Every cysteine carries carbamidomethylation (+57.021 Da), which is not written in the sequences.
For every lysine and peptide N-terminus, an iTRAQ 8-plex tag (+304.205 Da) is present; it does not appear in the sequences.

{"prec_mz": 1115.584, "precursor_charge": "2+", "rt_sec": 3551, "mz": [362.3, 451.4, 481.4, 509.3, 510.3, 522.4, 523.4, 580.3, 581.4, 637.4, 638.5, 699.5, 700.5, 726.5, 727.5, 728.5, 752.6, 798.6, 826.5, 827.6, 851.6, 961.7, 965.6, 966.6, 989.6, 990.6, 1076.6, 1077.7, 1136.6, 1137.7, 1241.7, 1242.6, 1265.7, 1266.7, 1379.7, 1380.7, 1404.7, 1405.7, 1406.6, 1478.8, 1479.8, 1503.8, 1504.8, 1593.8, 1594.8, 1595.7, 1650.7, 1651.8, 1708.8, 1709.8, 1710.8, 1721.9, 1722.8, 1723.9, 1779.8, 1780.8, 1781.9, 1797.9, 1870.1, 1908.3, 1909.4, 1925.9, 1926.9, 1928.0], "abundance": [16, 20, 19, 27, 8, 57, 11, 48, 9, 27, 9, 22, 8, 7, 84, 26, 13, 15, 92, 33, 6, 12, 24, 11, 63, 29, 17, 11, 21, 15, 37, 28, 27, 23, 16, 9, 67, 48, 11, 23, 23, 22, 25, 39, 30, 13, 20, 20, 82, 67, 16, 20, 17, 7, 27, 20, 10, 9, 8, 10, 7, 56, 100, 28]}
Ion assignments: 451.4: y1; 522.4: y2; 637.4: y3; 851.6: y5; 965.6: y6; 1241.7: y8; 1404.7: y9; 1503.8: y10; 1650.7: y11; 1721.9: y12; 362.3: b1; 509.3: b2; 580.3: b3; 727.5: b4; 826.5: b5; 989.6: b6; 1136.6: b7; 1265.7: b8; 1379.7: b9; 1478.8: b10; 1593.8: b11; 1708.8: b12; 1779.8: b13; 1076.6: y7-H2O; 481.4: a2; 699.5: a4; 961.7: a6; 752.6: y4 or y10++; 510.3: b2 isotope; 523.4: y2 isotope; 581.4: b3 isotope; 638.5: y3 isotope; 728.5: b4 isotope; 827.6: b5 isotope; 966.6: y6 isotope; 990.6: b6 isotope; 1077.7: y7-H2O isotope; 1137.7: b7 isotope; 1242.6: y8 isotope; 1266.7: b8 isotope; 1380.7: b9 isotope; 1405.7: y9 isotope; 1479.8: b10 isotope; 1504.8: y10 isotope; 1594.8: b11 isotope; 1651.8: y11 isotope; 1709.8: b12 isotope; 1722.8: y12 isotope; 1780.8: b13 isotope
Proposed peptide: GFAFVYFENVDDAK (prob. 99%)
Molecular formula: C91[13C]14H152N22[15N]2O29
Calculated monoisotopic mass: 2229.1567 Da
Backbone bonds with an ion: 13 of 13
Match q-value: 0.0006
Protein: Transformer-2 protein homolog beta (Tra2b, P62997)
Protein positions: 160-173
Order not shown by the fragments: none

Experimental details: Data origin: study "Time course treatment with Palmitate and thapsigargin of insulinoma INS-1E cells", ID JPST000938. The sample originates from Rattus rattus. Sample conditions: material: INS-1E insulinoma cells; strain: INS-1E. Proteins were digested with trypsin. Fragmentation: CID; instrument: LTQ Orbitrap Velos. Expect fragment mass errors of up to 0.5 m/z.